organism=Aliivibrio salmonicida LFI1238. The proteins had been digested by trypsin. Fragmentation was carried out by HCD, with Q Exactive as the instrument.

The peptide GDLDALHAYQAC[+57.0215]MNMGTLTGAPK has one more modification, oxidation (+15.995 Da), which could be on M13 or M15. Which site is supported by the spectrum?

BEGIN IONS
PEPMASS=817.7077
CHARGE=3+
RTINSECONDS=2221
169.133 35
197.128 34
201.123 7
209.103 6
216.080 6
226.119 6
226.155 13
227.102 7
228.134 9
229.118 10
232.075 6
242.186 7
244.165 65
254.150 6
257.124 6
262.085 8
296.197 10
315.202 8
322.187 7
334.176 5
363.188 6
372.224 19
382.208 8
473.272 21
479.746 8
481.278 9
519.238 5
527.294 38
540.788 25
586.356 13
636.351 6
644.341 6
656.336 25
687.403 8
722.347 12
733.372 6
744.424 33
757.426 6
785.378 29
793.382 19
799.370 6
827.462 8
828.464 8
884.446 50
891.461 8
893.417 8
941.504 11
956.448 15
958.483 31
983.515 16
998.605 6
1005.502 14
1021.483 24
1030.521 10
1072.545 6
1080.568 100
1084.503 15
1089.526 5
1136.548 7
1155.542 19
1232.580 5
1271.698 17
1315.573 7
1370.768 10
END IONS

The assignment to M15 agrees with y9 at 891.461 and y10 at 1005.502, while the assignment to M13 does not. M15 carries the modification: GDLDALHAYQAC[+57.0215]MNM[+15.9949]GTLTGAPK.

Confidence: 99%
What each peak is: internal GAP = 226.119 | y2-H2O = 226.155 | y5-H2O++ = 228.134 | y2 = 244.165 | y3 = 315.202 | internal ALH = 322.187 | y4 = 372.224 | y5 = 473.272 | y6 = 586.356 | y7 = 687.403 | b7 = 722.347 | y8 = 744.424 | b8 = 793.382 | y9-CH4SO = 827.462 | y9-CH4SO iso1 = 828.464 | y9 = 891.461 | y10-CH4SO = 941.504 | b9 = 956.448 | y10 = 1005.502 | y11-CH4SO = 1072.545 | b10 = 1084.503 | y11 = 1136.548 | b11 = 1155.542 | y12-CH4SO = 1232.580 | b12 = 1315.573
Another precursor seems to contribute: IKPVGQVYLASDVPVVEEPTGPR [z=3] - b2 = 242.186 | y5 = 527.294 | y6 = 656.336 | y7 = 785.378 | y8 = 884.446 | y9 = 983.515 | b9 = 998.605 | y10 = 1080.568 | b12 = 1271.698 | b13 = 1370.768